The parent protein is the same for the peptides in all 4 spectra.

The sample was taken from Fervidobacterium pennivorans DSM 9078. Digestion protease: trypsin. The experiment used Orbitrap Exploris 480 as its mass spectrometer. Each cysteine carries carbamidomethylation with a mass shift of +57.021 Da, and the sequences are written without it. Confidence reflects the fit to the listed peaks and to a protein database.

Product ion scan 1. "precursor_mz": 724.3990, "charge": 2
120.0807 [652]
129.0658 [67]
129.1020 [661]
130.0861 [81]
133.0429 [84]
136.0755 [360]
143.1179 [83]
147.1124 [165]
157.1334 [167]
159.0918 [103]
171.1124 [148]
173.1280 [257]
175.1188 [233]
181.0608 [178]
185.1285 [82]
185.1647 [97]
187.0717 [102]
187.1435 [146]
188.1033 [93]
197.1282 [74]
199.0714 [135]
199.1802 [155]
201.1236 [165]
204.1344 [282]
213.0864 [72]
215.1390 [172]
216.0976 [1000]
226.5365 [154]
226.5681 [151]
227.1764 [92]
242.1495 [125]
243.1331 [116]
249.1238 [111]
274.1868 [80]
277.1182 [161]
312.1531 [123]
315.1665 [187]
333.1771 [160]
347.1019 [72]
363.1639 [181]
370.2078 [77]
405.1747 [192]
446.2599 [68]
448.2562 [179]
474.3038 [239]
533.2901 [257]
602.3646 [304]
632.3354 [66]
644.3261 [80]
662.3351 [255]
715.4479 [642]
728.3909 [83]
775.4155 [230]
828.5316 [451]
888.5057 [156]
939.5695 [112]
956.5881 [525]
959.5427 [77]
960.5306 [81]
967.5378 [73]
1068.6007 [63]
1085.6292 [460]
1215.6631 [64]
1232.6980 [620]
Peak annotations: 175.1188: y1; 274.1868: y2; 474.3038: y4; 602.3646: y5; 715.4479: y6; 828.5316: y7; 956.5881: y8; 1085.6292: y9; 1232.6980: y10; 216.0976: b2; 363.1639: b3; 939.5695: y8-NH3; 1068.6007: y9-NH3; 1215.6631: y10-NH3; 199.0714: b2-NH3; 188.1033: a2; 173.1280: internal SI-CO; 199.1802: internal IL-CO; 201.1236: internal SI; 227.1764: internal IL; 242.1495: internal QI; 249.1238: internal FE-CO; 277.1182: internal FE; 405.1747: internal QFE; 120.0807: F immonium
Peptide candidates:
- SQFEQILQSIVR | confident, 99%

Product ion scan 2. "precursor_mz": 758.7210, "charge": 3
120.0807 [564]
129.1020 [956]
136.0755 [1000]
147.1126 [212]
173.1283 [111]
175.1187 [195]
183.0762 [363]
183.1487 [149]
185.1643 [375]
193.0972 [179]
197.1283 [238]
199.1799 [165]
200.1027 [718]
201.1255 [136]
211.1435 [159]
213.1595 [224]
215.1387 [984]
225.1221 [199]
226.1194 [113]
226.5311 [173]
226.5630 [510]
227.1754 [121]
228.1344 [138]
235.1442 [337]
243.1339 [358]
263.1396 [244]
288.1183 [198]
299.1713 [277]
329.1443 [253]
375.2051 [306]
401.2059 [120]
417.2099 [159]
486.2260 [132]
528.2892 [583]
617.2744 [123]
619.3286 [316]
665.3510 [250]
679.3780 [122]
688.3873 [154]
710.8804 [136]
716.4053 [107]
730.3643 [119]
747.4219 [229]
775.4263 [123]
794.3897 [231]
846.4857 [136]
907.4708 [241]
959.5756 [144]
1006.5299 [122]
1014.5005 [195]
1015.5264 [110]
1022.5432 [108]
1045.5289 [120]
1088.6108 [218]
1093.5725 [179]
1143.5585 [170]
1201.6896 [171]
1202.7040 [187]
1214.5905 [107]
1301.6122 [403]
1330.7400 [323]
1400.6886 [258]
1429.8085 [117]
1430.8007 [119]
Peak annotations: 147.1126: y1; 486.2260: y4; 617.2744: y5; 730.3643: y6; 1014.5005: y9; 1143.5585: y10; 1214.5905: y11; 1301.6122: y12; 1400.6886: y13; 243.1339: b2; 129.1020: y1-H2O; 225.1221: b2-H2O; 215.1387: a2; 288.1183: internal SAE; 299.1713: internal LNA; 136.0755: Y immonium
Peptide candidates:
- ELGYLNAIVSAEGNIIMHSDK | confident, 99%

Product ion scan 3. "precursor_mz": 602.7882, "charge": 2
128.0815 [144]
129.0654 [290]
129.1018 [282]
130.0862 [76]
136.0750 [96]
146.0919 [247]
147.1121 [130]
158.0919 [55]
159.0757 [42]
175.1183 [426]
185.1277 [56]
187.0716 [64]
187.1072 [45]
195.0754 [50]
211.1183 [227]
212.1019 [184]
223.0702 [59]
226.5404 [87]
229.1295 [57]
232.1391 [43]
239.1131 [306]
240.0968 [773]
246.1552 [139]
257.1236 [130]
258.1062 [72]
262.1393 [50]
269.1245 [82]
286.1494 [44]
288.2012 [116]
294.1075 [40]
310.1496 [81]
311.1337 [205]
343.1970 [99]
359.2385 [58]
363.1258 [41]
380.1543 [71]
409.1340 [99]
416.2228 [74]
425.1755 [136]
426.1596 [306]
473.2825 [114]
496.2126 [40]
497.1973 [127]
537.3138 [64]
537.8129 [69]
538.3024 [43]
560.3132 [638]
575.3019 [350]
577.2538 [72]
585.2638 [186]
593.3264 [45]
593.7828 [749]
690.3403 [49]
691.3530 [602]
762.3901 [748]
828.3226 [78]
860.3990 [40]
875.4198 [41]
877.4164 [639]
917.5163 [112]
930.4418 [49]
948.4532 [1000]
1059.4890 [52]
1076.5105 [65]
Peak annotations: 175.1183: y1; 246.1552: y2; 359.2385: y3; 473.2825: y4; 560.3132: y5; 691.3530: y6; 762.3901: y7; 877.4164: y8; 948.4532: y9; 1076.5105: y10; 257.1236: b2; 158.0919: y1-NH3; 930.4418: y9-H2O; 1059.4890: y10-NH3; 239.1131: b2-H2O; 240.0968: b2-NH3; 310.1496: b3-H2O; 311.1337: b3-NH3; 425.1755: b4-H2O; 426.1596: b4-NH3; 496.2126: b5-H2O; 497.1973: b5-NH3; 828.3226: b8-H2O; 229.1295: a2; 593.7828: parent-H2O(2+); 159.0757: internal AD-CO; 185.1277: internal IA; 187.0716: internal AD; 258.1062: internal ADA
Peptide candidates:
- QQADAMSNIAR | confident, 99%

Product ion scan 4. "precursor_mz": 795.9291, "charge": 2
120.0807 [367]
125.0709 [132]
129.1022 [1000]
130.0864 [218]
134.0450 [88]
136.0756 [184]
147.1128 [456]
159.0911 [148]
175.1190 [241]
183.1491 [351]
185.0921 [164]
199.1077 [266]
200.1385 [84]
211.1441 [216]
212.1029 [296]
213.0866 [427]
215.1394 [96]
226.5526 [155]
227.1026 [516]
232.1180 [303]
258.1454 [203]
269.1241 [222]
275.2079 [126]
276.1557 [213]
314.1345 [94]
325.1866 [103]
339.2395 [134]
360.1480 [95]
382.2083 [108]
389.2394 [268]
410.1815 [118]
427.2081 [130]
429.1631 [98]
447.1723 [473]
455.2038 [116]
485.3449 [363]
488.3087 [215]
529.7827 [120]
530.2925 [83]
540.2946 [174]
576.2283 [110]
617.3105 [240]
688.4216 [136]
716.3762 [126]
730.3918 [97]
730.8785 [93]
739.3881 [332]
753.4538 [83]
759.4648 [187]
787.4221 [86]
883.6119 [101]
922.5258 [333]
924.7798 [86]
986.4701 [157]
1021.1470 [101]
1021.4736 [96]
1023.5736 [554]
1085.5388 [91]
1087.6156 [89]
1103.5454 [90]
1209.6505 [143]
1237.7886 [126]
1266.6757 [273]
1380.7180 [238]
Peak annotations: 147.1128: y1; 276.1557: y2; 389.2394: y3; 488.3087: y4; 688.4216: y6; 759.4648: y7; 922.5258: y8; 1023.5736: y9; 1209.6505: y10; 1266.6757: y11; 1380.7180: y12; 739.3881: y13(2+); 211.1441: b2; 325.1866: b3; 382.2083: b4; 1103.5454: b10; 129.1022: y1-H2O; 130.0864: y1-NH3; 258.1454: y2-H2O; 730.8785: y13-NH3(2+); 986.4701: b9-H2O; 1085.5388: b10-H2O; 183.1491: a2; 787.4221: parent-NH3(2+); 212.1029: internal PN; 269.1241: internal PNG; 455.2038: internal PNGW; 136.0756: Y immonium; 159.0911: W immonium
Peptide candidates:
- LPNGWTYATVVLEK | confident, 99%

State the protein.
Methyl-accepting chemotaxis protein (Ferpe_0218, H9UA26).

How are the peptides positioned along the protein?
ELGYLNAIVSAEGNIIMHSDK (196-216), LPNGWTYATVVLEK (257-270), SQFEQILQSIVR (570-581), QQADAMSNIAR (630-640).

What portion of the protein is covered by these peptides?
The peptides cover 58 of the 661 residues, i.e. 9%.